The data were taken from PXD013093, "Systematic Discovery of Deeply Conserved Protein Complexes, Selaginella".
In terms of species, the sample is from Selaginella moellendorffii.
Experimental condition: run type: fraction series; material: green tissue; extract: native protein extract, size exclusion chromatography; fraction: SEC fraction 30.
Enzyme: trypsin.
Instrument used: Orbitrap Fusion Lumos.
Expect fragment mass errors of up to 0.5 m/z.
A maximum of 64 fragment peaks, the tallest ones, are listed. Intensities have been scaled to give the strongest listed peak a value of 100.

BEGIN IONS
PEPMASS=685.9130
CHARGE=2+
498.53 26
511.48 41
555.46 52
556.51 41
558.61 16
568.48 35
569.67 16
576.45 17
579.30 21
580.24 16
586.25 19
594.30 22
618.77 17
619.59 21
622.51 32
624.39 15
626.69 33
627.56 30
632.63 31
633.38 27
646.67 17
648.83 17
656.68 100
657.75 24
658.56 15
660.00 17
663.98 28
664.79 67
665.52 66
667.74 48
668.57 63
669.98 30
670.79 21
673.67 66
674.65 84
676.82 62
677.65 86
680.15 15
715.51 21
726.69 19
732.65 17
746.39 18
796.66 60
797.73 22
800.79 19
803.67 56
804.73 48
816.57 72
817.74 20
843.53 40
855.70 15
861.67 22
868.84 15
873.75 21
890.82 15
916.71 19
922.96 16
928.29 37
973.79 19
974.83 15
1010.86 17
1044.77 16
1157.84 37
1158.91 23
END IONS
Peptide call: AIAAAGLFTGPLLR (confident)
Mods: none; Chemical formula: C64H107N17O16; Monoisotopic mass: 1369.8082 Da; Explained intensity: 21%; Stretches of unproven order: A1-A3, P11-R14
Annotated peaks:
498.53 → y4
555.46 → y5
558.61 → y11^2
568.48 → b7
569.67 → b7+i
676.82 → prec-H2O^2
715.51 → b8
803.67 → y7
816.57 → b9
817.74 → b9+i
916.71 → y8
973.79 → y9
1044.77 → y10